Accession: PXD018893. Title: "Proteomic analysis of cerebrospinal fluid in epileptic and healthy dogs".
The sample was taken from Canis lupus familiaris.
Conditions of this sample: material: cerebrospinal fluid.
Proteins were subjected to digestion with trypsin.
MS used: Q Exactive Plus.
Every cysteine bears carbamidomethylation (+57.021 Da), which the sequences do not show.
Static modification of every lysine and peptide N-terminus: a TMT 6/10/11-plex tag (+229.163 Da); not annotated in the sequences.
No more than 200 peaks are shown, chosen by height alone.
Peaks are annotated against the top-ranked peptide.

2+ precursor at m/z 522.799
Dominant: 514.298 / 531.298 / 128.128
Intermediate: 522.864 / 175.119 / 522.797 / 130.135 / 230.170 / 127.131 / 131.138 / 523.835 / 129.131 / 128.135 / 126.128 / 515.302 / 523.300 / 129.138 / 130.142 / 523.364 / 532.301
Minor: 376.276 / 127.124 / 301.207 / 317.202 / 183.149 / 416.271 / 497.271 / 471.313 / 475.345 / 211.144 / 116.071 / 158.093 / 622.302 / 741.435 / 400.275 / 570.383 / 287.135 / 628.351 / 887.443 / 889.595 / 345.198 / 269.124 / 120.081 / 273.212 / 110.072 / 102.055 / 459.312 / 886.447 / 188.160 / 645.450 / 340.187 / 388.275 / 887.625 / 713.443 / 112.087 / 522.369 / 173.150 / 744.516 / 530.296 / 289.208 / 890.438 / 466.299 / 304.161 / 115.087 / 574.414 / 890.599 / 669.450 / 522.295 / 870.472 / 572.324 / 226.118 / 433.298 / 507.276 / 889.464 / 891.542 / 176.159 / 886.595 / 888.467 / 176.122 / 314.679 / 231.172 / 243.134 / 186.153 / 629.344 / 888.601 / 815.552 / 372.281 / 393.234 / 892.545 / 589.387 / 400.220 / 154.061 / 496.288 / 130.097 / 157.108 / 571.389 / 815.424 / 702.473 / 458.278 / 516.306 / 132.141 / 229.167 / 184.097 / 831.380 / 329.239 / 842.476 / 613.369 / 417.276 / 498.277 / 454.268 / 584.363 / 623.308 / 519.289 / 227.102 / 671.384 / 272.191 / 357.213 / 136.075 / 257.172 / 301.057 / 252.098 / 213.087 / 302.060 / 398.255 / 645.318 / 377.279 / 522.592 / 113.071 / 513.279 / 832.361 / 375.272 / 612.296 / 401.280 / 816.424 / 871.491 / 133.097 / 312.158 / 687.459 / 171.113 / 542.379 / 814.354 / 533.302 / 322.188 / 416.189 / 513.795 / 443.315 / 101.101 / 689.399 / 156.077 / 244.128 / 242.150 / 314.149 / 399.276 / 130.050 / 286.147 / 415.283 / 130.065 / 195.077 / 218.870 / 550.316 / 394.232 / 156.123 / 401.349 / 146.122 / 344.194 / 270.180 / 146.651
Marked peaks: y1 +R (175.119) | y2 +E (304.161) | y4 +PL (514.298) | b1 +S (317.202) | b2 +V (416.271) | b3 +D (531.298) | b4 +P (628.351) | b5 +L (741.435) | b6 +E (870.472) | y1-H2O (157.108) | y1-NH3 (158.093) | y2-NH3 (287.135) | y3-NH3 (400.220) | y4-H2O (496.288) | y4-NH3 (497.271) | y5-NH3 (612.296) | a1 (289.208) | a2 (388.275) | a5 (713.443) | prec-H2O++ (513.795) | prec++ (522.797) | int. PL-CO (183.149) | int. PL (211.144) | int. DP (213.087) | int. LE (243.134) | int. VDP (312.158) | int. PLE (340.187) | imm. E (102.055) | imm. R-NH3 (112.087) | cleaved tag (230.170) | tag reporter (126.128) | tag reporter (127.124) | tag reporter (127.131) | tag reporter (128.128) | tag reporter (128.135) | tag reporter (129.131) | tag reporter (129.138) | tag reporter (130.135) | tag reporter (130.142) | tag reporter (131.138) | tag reporter 13C (132.141) | y1 13C (176.122) | cleaved tag 13C (231.172) | b2 13C (417.276) | y4-NH3 13C (498.277) | y4 13C (515.302) | y4 13C2 (516.306) | prec++ 13C (523.300) | b3 13C (532.301) | b3 13C2 (533.302)
Proposed peptides:
1) SVDPLER 0.98
PTMs: only the fixed ones | Calculated monoisotopic mass: 1043.5814 Da | Matched intensity: 69% | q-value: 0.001 | Source protein: Gelsolin (GSN, A0A8I3P0N3) | Precursor neutral mass: 1043.583 Da | Specificity: one end was not made by the enzyme